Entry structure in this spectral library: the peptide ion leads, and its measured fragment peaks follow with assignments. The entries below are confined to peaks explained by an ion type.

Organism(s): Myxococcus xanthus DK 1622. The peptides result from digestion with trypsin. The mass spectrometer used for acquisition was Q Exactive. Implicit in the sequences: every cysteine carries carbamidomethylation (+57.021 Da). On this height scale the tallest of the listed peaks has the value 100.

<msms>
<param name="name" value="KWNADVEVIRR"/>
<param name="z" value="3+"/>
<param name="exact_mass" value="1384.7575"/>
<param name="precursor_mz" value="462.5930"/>
<masses>629.339 536.299 386.245 159.092 175.119 456.918 479.277 272.190 620.826 298.154 527.785 443.759 655.390 112.088 186.088 427.277 158.093 526.347 101.108 301.127 543.375 754.455 336.711 869.484 771.488 672.418 615.291 102.056 598.266 940.517 287.186 1054.559 957.536 886.509 331.218</masses>
<heights>100 63 56 29 26 24 14 13 10 10 8 8 7 6 6 5 5 5 5 4 4 4 3 3 3 3 3 3 3 3 3 3 2 2 2</heights>
<assignment>"y10++" "y9++" "y6++" "immonium W" "y1+" "precursor-NH3+++" "y8++" "y4++" "y10-NH3++" "b2-NH3+" "y9-NH3++" "y7++" "y5-NH3+" "immonium R-NH3" "int(NA)" "y3-NH3+" "b2++" "y4-NH3+" "a1+" "int(WN)" "y4+" "y6-NH3+" "y5++" "y7-NH3+" "y6+" "y5+" "b5+" "immonium E" "b5-NH3+" "y8-NH3+" "a2+" "y9-NH3+" "y8+" "y7+" "y2+"</assignment>
</msms>
Confidence: 99%

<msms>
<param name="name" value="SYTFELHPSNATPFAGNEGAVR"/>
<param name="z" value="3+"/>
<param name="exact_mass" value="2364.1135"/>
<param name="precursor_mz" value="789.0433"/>
<masses>1017.510 223.108 773.390 702.352 509.259 217.134 175.119 384.188 920.457 251.103 245.129 402.246 1487.723 878.405 1348.619 1330.605 316.165 1247.571 258.109 352.150 645.333 221.129 334.140 249.123 1058.021 235.118 1176.537 378.166 744.362 832.394 380.193 860.392 527.261 1000.493 370.170 615.288 265.119</masses>
<heights>100 76 58 48 34 33 32 30 26 22 20 18 16 16 14 12 11 10 9 9 8 7 7 7 6 6 5 5 5 5 5 4 4 4 4 3 3</heights>
<assignment>"y10+" "a2+" "y8+" "y7+" "y10++" "int(PF-CO)" "y1+" "int(NATP)" "y9+" "b2+" "int(PF)" "y4+" "y15+" "b7+" "b12+" "b12-H2O+" "int(PFA)" "b11+" "int(EGA)" "b3+" "y6+" "int(TF-CO)" "b3-H2O+" "int(TF)" "y20++" "int(HP)" "b10+" "int(TFE)" "y15++" "b15++" "int(ELH)" "b7-H2O+" "int(FELH)" "y10-NH3+" "int(PSNA)" "b11-H2O++" "int(YT)"</assignment>
</msms>
Confidence: 99%

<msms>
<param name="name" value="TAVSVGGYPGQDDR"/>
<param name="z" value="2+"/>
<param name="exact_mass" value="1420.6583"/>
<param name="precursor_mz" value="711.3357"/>
<masses>964.412 173.092 687.305 341.182 1150.510 290.146 145.097 907.390 1063.476 175.120 272.161 187.107 159.113 850.364 670.282 359.192 136.076 440.254 101.072</masses>
<heights>100 71 60 41 37 30 29 25 24 23 17 13 11 10 5 4 4 3 3</heights>
<assignment>"y9+" "b2+" "y6+" "b4-H2O+" "y11+" "y2+" "a2+" "y8+" "y10+" "y1+" "b3+" "int(VS)" "int(VS-CO)" "y7+" "y6-NH3+" "b4+" "immonium Y" "b5-H2O+" "immonium Q"</assignment>
</msms>
Confidence: 99%